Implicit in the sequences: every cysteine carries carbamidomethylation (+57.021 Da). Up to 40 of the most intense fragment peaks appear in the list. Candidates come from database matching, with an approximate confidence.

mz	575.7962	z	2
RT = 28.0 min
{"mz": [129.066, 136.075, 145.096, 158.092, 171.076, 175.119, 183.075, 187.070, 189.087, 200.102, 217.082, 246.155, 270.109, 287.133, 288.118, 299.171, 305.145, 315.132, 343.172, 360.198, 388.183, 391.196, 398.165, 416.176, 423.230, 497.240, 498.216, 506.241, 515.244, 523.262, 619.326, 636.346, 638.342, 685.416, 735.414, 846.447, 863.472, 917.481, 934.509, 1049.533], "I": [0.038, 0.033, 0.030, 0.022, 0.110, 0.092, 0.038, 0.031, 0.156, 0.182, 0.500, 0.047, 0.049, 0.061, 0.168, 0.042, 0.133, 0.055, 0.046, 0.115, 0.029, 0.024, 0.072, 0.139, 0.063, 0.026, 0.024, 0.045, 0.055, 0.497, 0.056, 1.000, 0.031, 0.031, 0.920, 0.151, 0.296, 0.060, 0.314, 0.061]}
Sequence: TDAQVLYNAR, 0.99
PTMs: none; Calculated mass: 1149.5778 Da; Precursor error: +0.0 ppm; Intensity explained: 89%; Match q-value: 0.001; Measured neutral mass: 1149.578 Da; Order taken from the database: none
Peak labels:
- Y immonium, 136.08
- y1-NH3, 158.09
- y1, 175.12
- int. DA, 187.07
- a2, 189.09
- int. AQ, 200.10
- b2, 217.08
- y2, 246.16
- b3-H2O, 270.11
- b3, 288.12
- int. AQV, 299.17
- int. DAQ, 315.13
- y3-NH3, 343.17
- y3, 360.20
- a4, 388.18
- int. LYN, 391.20
- b4-H2O, 398.17
- b4, 416.18
- b5-H2O, 497.24
- b5-NH3, 498.22
- b5, 515.24
- y4, 523.26
- y5, 636.35
- y6, 735.41
- y7-NH3, 846.45
- y7, 863.47
- y8-NH3, 917.48
- y8, 934.51
- y9, 1049.53

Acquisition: Experimental condition: organism: Paraescarpia echinospica with endosymbiont; material: trophosome; setting: deep-sea cold seep. Enzymatic digestion was performed using trypsin. Measured on LTQ Orbitrap.